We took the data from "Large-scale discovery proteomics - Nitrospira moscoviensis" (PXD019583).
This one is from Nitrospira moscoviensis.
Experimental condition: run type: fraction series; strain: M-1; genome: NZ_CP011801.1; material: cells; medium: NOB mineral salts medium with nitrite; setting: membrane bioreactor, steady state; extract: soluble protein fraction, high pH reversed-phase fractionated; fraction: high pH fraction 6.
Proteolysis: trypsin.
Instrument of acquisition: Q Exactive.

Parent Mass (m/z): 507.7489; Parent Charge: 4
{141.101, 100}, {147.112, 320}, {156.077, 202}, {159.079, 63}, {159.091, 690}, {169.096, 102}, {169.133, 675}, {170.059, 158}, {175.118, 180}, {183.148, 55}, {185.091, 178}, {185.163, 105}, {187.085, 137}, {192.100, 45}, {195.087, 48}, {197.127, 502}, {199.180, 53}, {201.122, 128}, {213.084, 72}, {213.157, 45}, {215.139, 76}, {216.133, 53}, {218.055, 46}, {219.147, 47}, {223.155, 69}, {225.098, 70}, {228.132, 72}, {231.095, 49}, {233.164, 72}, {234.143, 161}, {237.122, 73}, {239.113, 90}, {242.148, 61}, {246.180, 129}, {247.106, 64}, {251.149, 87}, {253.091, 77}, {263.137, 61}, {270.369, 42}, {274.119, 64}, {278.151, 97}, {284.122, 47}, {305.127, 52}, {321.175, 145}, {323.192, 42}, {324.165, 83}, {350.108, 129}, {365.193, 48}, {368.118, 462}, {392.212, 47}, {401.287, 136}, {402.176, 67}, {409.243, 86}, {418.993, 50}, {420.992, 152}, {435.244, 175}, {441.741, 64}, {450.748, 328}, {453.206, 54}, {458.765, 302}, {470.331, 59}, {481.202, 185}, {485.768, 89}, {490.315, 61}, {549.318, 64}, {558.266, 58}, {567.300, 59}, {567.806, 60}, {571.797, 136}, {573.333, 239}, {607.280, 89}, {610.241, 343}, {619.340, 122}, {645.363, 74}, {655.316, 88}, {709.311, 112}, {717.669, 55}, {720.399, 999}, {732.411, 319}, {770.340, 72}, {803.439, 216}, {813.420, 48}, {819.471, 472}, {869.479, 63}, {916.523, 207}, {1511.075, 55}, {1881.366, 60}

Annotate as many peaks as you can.
- y1, 147.11
- y2, 234.14
- y3, 321.18
- y4, 392.21
- y6, 619.34
- y8, 869.48
- y8 2+, 435.24
- y9 2+, 485.77
- y10 2+, 567.30
- b3, 368.12
- b4, 481.20
- b5, 610.24
- b6, 709.31
- y2-H2O, 216.13
- b3-H2O, 350.11
- a4, 453.21
- HLN internal, 365.19
- YTH internal, 402.18
- Imm-W, 159.09
- y10 2+ 13C, 567.81

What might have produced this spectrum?
#1 N[+0.9840]DHIEVWYTHLNLASSK [near certain, 98%]

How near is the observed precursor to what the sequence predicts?
With a calculated m/z of 507.7510, the error comes to -4.1 ppm.

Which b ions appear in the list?
b3, b4, b5 and b6.